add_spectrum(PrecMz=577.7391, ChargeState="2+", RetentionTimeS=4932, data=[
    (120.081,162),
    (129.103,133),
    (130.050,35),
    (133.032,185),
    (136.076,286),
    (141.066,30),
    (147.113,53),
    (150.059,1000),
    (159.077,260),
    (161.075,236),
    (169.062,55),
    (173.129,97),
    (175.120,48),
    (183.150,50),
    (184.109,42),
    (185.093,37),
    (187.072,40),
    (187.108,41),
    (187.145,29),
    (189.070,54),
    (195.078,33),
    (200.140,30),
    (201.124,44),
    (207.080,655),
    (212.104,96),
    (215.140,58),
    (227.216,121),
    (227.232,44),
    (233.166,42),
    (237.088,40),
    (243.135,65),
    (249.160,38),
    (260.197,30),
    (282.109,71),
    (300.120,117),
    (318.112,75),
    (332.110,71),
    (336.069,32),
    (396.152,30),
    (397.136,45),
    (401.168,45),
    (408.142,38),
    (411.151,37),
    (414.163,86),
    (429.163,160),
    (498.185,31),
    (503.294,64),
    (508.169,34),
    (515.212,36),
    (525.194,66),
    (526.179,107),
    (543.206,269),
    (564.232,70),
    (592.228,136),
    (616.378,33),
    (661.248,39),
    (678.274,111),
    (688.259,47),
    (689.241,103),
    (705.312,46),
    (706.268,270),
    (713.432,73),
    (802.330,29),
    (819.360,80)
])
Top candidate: NPSDEYLEGM (0.99)
Modifications: none | Chemical formula: C48H71N11O20S | Precursor mass error: +3.4 ppm | Backbone bonds with an ion: 7 of 9 | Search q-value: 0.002 | Protein: Uncharacterized protein isoform X1 (myl9a, A0AC58IJP4) | Location: 65-74 | Species: Danio rerio | Neutral mass: 1153.464 Da | Order not shown by the fragments: N1-P2, S3-D4
Assignments: {"150.059": "y1", "207.080": "y2", "212.104": "b2", "414.163": "b4", "543.206": "b5", "706.268": "b6", "819.360": "b7", "189.070": "y2-H2O", "318.112": "y3-H2O", "195.078": "b2-NH3", "282.109": "b3-NH3", "396.152": "b4-H2O", "397.136": "b4-NH3", "525.194": "b5-H2O", "526.179": "b5-NH3", "688.259": "b6-H2O", "689.241": "b6-NH3", "802.330": "b7-NH3", "184.109": "a2", "515.212": "a5", "678.274": "a6", "159.077": "int EG-CO", "169.062": "int EG-H2O", "185.093": "int PS", "187.072": "int EG", "215.140": "int LE-CO", "243.135": "int LE", "300.120": "int PSD", "332.110": "int SDE", "408.142": "int DEY", "429.163": "int PSDE", "592.228": "int PSDEY", "705.312": "int PSDEYL", "136.076": "Y immonium"}

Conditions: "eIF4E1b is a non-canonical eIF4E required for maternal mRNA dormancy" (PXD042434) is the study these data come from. This sample is of Danio rerio origin. The study asks how the germline-specific cap-binding protein eIF4E1b stores and represses maternal mRNAs in zebrafish. Interaction partners were identified by anti-GFP immunoprecipitation with mass spectrometry from oocytes and embryos expressing GFP-tagged eIF4E1b or eIF4E1c, with wild-type lysates as bead controls. TMT proteomics of embryo stages and proteomics of mutant gonads were also performed. The peptides result from digestion with trypsin. Spectra were acquired by HCD fragmentation.